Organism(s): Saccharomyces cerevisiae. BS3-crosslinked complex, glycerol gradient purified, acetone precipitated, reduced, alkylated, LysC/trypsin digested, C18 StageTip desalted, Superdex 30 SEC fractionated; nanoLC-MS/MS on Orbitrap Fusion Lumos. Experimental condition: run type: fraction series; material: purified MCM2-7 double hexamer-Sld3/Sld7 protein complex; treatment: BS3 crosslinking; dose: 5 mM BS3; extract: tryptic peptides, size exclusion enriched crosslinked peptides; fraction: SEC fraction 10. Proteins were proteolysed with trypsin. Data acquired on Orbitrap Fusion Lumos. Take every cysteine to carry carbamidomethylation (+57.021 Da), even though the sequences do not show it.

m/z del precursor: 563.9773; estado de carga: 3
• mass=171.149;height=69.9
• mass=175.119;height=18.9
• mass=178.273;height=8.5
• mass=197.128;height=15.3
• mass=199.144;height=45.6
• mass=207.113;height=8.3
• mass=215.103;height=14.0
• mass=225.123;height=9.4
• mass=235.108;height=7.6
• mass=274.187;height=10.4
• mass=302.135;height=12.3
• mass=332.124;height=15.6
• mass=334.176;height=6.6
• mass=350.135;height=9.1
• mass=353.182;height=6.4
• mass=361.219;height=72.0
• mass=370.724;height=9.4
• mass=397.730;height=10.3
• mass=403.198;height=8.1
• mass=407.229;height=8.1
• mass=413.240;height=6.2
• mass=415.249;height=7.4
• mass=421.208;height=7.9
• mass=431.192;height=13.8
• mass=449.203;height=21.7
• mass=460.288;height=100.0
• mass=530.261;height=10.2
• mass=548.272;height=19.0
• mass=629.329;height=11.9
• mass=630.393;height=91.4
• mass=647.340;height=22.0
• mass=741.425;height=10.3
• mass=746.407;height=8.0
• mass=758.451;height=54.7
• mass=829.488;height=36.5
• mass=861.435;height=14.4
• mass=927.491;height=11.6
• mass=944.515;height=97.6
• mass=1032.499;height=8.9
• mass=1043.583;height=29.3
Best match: VVVDSFVDAQK[Acetyl]VSVR (90%)
Mods: acetylation on K11
Precursor mass error: +0.2 ppm
Matched intensity: 87%
Cleavages seen: 11 of 14
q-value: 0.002
Source protein: DNA replication licensing factor MCM2 (MCM2, P29469)
Position in protein: 840-854
Precursor neutral mass: 1688.910 Da
Order not shown by the fragments: V3-D4, S5-F6
What each peak is:
460.288 → y4
944.515 → y8
630.393 → y5
361.219 → y3
171.149 → a2
758.451 → y6
199.144 → b2
829.488 → y7
1043.583 → y9
647.340 → b6
449.203 → internal VDSF
175.119 → y1
332.124 → internal DSF-H2O
861.435 → b8
215.103 → internal VD
302.135 → internal VDS
629.329 → b6-H2O
927.491 → y8-NH3
274.187 → y2
741.425 → y6-NH3
370.724 → y6-H2O²⁺
350.135 → internal DSF
207.113 → internal SF-CO
746.407 → b7
235.108 → internal SF
415.249 → y7²⁺
334.176 → internal SFV
413.240 → b4